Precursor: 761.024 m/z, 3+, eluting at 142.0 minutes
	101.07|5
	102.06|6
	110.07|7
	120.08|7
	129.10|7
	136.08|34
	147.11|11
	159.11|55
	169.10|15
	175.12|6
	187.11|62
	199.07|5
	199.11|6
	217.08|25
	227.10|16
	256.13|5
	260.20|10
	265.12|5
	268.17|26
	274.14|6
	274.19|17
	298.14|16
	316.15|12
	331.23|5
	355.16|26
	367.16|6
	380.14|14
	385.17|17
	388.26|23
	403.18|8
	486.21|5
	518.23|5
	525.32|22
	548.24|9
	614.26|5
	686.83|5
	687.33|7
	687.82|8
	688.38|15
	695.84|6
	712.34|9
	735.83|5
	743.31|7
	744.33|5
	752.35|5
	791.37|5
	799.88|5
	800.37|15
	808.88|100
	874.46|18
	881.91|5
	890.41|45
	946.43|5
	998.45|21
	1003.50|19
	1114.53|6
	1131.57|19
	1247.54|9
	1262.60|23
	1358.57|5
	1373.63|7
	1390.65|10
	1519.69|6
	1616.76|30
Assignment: VSVSEYPEQMQEWYHGALK
Certainty: secure, 99%
PTMs: none
Molecular formula: C103H149N25O32S
Theoretical neutral mass: 2280.0521 Da
Bonds covered: 16 of 18
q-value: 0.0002
From protein: NOP14 nucleolar protein (NOP14, A0A8V0Z2J9)
Residues: 744-762
Protein's organism: Gallus gallus
Order not fixed by the main ion series: V1-S2, S4-E5
Peak annotations: y1 at 147.11; y2 at 260.20; y3 at 331.23; y4 at 388.26; y5 at 525.32; y6 at 688.38; y7 at 874.46; y8 at 1003.50; y9 at 1131.57; y10 at 1262.60; y11 at 1390.65; y11 2+ at 695.84; y12 at 1519.69; y13 at 1616.76; y13 2+ at 808.88; y14 2+ at 890.41; y16 2+ at 998.45; b2 at 187.11; y1-H2O at 129.10; y9-NH3 at 1114.53; y11-NH3 at 1373.63; y11-H2O 2+ at 686.83; y11-NH3 2+ at 687.33; y13-H2O 2+ at 799.88; y13-NH3 2+ at 800.37; y14-NH3 2+ at 881.91; y15-NH3 2+ at 946.43; b2-H2O at 169.10; b3-H2O at 268.17; a2 at 159.11; int. SE-H2O at 199.07; int. PE-CO at 199.11; int. SE at 217.08; int. PE at 227.10; int. SVS-H2O at 256.13; int. SVS at 274.14; int. VSE-H2O at 298.14; int. VSE at 316.15; int. PEQ at 355.16; int. SEY at 380.14; int. SVSE at 403.18; int. PEQM at 486.21; int. YPEQ at 518.23; int. PEQMQ at 614.26; imm. Q at 101.07; imm. E at 102.06; imm. H at 110.07; imm. Y at 136.08; y11-NH3 2+ isotope at 687.82

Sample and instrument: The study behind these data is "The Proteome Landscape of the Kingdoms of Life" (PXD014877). Conditions of this sample: organism: Gallus gallus; fraction: high-pH fraction 7. The sample was digested using trypsin. Spectra were recorded on Q Exactive using HCD fragmentation.